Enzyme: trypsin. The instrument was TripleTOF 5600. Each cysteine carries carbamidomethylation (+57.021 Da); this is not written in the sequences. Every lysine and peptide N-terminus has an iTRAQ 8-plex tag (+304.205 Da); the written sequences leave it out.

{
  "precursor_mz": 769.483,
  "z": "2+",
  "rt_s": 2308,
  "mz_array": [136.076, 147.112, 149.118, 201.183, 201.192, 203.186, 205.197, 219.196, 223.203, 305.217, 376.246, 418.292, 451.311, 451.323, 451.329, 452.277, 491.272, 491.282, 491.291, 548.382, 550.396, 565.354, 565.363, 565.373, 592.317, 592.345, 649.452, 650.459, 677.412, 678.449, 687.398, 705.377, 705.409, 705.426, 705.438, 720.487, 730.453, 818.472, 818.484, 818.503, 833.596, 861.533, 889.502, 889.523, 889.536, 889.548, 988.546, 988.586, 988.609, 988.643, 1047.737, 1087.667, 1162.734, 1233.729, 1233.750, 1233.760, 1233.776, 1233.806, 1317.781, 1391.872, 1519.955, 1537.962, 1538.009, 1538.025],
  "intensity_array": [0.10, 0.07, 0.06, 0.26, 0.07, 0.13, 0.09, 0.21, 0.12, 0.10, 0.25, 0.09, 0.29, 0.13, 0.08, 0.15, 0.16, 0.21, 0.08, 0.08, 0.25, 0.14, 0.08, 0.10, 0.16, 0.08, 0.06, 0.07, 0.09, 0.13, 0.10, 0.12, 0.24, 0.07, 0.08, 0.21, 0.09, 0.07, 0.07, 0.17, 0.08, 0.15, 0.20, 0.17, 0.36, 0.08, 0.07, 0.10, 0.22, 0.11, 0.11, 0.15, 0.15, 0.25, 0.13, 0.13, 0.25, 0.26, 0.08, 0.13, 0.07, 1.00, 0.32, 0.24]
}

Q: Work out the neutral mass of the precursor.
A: M = (m/z − 1.00728) × 2 = 1536.951 Da.

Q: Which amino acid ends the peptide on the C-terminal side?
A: K = lysine.

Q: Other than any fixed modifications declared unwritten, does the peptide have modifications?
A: No, nothing to report.

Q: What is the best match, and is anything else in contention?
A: ADTLLAVVK
P(correct): 99%

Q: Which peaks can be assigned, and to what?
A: 451.323 -> y1, 550.396 -> y2, 649.452 -> y3, 720.487 -> y4, 1162.734 -> y8, 376.246 -> b1, 491.272 -> b2, 592.317 -> b3, 705.409 -> b4, 818.484 -> b5, 889.536 -> b6, 988.609 -> b7, 1087.667 -> b8, 687.398 -> b4-H2O, 677.412 -> a4, 861.533 -> a6

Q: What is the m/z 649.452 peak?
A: Identity of m/z 649.452: y3 - the last 3 residues (VVK), charge 1+.

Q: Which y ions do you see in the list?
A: y1, y2, y3, y4 and y8.

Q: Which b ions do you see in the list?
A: b1, b2, b3, b4, b5, b6, b7 and b8.